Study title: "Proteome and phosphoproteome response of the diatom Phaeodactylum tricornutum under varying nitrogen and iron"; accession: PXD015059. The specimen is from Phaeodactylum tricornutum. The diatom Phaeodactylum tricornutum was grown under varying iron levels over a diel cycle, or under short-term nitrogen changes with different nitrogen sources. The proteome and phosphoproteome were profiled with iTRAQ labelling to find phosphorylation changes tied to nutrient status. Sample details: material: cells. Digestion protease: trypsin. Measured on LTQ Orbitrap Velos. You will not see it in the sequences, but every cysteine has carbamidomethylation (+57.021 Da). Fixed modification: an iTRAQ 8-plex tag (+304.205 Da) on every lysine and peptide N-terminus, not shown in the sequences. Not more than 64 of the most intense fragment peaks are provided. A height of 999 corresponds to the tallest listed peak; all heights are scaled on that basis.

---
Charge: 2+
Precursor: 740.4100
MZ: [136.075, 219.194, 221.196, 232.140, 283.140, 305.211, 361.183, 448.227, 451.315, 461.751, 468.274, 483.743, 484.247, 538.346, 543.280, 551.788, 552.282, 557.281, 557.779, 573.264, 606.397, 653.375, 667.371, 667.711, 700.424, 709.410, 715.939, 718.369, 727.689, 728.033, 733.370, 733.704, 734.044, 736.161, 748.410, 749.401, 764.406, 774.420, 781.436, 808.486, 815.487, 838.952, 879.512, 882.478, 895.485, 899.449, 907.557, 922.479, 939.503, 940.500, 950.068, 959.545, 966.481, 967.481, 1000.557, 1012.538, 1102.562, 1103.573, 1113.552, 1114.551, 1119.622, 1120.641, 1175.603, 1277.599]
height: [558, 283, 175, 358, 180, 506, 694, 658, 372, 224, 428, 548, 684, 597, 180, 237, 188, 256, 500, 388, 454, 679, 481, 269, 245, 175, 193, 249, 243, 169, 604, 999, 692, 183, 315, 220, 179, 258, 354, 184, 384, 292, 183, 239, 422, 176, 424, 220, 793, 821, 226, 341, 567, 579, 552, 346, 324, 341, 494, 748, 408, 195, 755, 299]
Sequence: YLQVVPDEGR
ID confidence: 99%
Next best: none found
Modifications: only the fixed ones | Precursor mass error: +1.2 ppm | Backbone bonds with an ion: 7 of 9 | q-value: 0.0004 | From protein: Cell surface protein (PTTT1_LOCUS20250, A0A8J9T4P2) | Residues: 93-102 | Taxon: Phaeodactylum tricornutum | Neutral mass: 1478.805 Da | Order taken from the database: P6-D7, G9-R10
Marked peaks: {"136.075": "Imm-Y", "232.140": "y2", "305.211": "whole tag", "361.183": "y3", "468.274": "b1", "573.264": "y5", "709.410": "b3", "808.486": "b4", "899.449": "y8", "907.557": "b5", "1012.538": "y9", "1119.622": "b7"}